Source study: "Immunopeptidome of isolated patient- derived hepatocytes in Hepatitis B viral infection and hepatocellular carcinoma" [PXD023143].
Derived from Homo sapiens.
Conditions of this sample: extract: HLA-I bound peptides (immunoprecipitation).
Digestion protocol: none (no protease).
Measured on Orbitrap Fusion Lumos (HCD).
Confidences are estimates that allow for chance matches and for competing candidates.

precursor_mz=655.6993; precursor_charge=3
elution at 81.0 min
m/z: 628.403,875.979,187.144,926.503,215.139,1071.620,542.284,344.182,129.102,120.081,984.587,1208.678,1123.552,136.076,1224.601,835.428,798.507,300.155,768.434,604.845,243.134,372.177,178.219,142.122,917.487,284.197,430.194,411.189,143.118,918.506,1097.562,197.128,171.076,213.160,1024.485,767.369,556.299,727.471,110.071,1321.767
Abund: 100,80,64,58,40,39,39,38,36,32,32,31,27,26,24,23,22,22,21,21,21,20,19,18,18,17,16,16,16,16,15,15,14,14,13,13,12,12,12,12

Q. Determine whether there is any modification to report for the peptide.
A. No, there is none to report.

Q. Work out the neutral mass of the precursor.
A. 1964.076 Da, i.e. (m/z − 1.00728) × 3.

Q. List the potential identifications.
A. ITSQDVLHSWAVPTLGLK (almost certain)

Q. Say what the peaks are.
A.
y6 628.40
y16²⁺ 875.98
a2 187.14
y17²⁺ 926.50
b2 215.14
y10 1071.62
y1-H2O 129.10
y9 984.59
y11 1208.68
y8 798.51
y14²⁺ 768.43
y11²⁺ 604.85
int LGL 284.20
int SQDV 430.19
b2-H2O 197.13
int VL 213.16
y7 727.47
immonium H 110.07
y12 1321.77

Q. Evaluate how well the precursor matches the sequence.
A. Referenced to the computed m/z of 655.6983, the error is +1.5 ppm.

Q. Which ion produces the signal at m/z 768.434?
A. That peak, m/z 768.434, is y14²⁺: the last 14 residues (DVLHSWAVPTLGLK), charge 2+.

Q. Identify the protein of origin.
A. Cytochrome c oxidase subunit 2 (MT-CO2, P00403), residues 154 to 171.